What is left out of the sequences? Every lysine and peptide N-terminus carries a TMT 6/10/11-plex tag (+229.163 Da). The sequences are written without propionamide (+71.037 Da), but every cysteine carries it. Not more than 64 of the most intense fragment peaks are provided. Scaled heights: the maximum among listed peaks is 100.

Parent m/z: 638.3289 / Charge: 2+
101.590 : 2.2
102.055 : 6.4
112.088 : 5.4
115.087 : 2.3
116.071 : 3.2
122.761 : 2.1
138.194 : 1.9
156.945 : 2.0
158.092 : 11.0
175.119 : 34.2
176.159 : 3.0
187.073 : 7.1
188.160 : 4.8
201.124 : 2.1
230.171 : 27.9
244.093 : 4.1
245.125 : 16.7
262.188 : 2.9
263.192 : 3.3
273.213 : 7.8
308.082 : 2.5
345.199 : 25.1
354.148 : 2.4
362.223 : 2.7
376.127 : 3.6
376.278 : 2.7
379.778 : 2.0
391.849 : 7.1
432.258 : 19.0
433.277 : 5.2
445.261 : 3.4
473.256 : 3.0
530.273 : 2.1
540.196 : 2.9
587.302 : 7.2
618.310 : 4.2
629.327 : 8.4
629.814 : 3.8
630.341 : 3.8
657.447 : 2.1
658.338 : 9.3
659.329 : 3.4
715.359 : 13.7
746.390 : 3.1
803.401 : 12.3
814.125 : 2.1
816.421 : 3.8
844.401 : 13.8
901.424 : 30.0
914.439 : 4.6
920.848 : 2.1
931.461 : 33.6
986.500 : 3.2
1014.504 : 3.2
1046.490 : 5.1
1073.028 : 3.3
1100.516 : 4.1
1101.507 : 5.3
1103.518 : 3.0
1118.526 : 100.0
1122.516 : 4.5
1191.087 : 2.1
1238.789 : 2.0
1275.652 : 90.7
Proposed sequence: DQGGAGEGLSR
Estimated probability: 0.99
Modified residues: only the fixed ones | Elemental formula: C48[13C]4H87N16[15N]O20 | Precursor error: +1.1 ppm | Backbone bonds with an ion: 10 of 10 | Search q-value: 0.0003 | Protein: Microtubule-associated protein 2 (Map2, P20357) | Protein positions: 33-43 | Species: Mus musculus | Measured neutral mass: 1274.643 Da | Order taken from the database: none
Assigned peaks:
101.590 : 2.2 [unassigned]
102.055 : 6.4 [E immonium]
112.088 : 5.4 [R-NH3 immonium]
115.087 : 2.3 [unassigned]
116.071 : 3.2 [unassigned]
122.761 : 2.1 [unassigned]
138.194 : 1.9 [unassigned]
156.945 : 2.0 [unassigned]
158.092 : 11.0 [y1-NH3]
175.119 : 34.2 [y1]
176.159 : 3.0 [unassigned]
187.073 : 7.1 [internal-GE]
188.160 : 4.8 [unassigned]
201.124 : 2.1 [internal-LS]
230.171 : 27.9 [whole tag]
244.093 : 4.1 [internal-GEG]
245.125 : 16.7 [y2-NH3]
262.188 : 2.9 [unassigned]
263.192 : 3.3 [unassigned]
273.213 : 7.8 [unassigned]
308.082 : 2.5 [unassigned]
345.199 : 25.1 [b1]
354.148 : 2.4 [unassigned]
362.223 : 2.7 [unassigned]
376.127 : 3.6 [unassigned]
376.278 : 2.7 [unassigned]
379.778 : 2.0 [unassigned]
391.849 : 7.1 [unassigned]
432.258 : 19.0 [y4]
433.277 : 5.2 [unassigned]
445.261 : 3.4 [a2]
473.256 : 3.0 [b2]
530.273 : 2.1 [b3]
540.196 : 2.9 [unassigned]
587.302 : 7.2 [b4]
618.310 : 4.2 [unassigned]
629.327 : 8.4 [precursor-H2O++]
629.814 : 3.8 [precursor-NH3++]
630.341 : 3.8 [a5]
657.447 : 2.1 [unassigned]
658.338 : 9.3 [b5]
659.329 : 3.4 [unassigned]
715.359 : 13.7 [b6]
746.390 : 3.1 [unassigned]
803.401 : 12.3 [y9]
814.125 : 2.1 [unassigned]
816.421 : 3.8 [unassigned]
844.401 : 13.8 [b7]
901.424 : 30.0 [b8]
914.439 : 4.6 [y10-NH3]
920.848 : 2.1 [unassigned]
931.461 : 33.6 [y10]
986.500 : 3.2 [unassigned]
1014.504 : 3.2 [b9]
1046.490 : 5.1 [unassigned]
1073.028 : 3.3 [unassigned]
1100.516 : 4.1 [unassigned]
1101.507 : 5.3 [unassigned]
1103.518 : 3.0 [unassigned]
1118.526 : 100.0 [unassigned]
1122.516 : 4.5 [unassigned]
1191.087 : 2.1 [unassigned]
1238.789 : 2.0 [unassigned]
1275.652 : 90.7 [precursor]

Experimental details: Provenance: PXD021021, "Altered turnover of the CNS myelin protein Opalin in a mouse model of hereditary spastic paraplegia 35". Species of origin: Mus musculus. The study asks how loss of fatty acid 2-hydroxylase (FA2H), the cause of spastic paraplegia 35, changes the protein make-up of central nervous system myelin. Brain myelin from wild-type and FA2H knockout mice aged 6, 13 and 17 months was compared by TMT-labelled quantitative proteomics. Proteins were cut into peptides with trypsin. The instrument was LTQ Orbitrap Velos. These are deconvoluted peaks, so an ion of higher charge, the precursor included, can appear at its 1+ m/z.